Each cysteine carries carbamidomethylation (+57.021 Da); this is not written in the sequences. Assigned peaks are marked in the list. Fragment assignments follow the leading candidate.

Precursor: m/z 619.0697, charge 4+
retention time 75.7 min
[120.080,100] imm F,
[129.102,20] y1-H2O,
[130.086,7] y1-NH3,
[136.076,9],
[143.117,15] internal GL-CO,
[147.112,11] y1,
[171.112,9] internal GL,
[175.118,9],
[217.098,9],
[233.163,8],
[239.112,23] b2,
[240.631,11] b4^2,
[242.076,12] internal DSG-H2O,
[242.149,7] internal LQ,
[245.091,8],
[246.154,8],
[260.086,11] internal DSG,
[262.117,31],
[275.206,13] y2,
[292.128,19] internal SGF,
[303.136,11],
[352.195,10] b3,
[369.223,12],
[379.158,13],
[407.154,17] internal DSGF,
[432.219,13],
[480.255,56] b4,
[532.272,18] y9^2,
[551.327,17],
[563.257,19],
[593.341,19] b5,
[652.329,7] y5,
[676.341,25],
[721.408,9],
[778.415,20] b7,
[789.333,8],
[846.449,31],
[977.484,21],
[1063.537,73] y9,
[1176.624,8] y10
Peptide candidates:
* HTLQLQGLDSGFIPSVQDFDKK, 0.99
Modifications: none
Precursor mass error: -6.1 ppm
Explained intensity: 65%
Bond coverage: 10 of 21
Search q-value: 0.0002
Protein match: Oxysterol-binding protein-related protein 9 (Osbpl9, A2A8Z1)
Position in protein: 101-122
Organism: Mus musculus
Neutral mass: 2472.250 Da
Order taken from the database: H1-T2, Q6-G7, L8-F12, P14-Q17, D18-D20
Probably mixed in: FNMGLLMGEAR (2+), giving y1 175.118, y2 246.154, b2 262.117, y4 432.219, y5 563.257, b6 676.341, y8 846.449, y9 977.484

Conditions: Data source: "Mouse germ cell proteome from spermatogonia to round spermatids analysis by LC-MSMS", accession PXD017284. Source species: Mus musculus. Sample conditions: material: male germ cells; fraction: fraction 4. Enzyme: trypsin. Mass spectrometer Q Exactive HF, fragmentation HCD.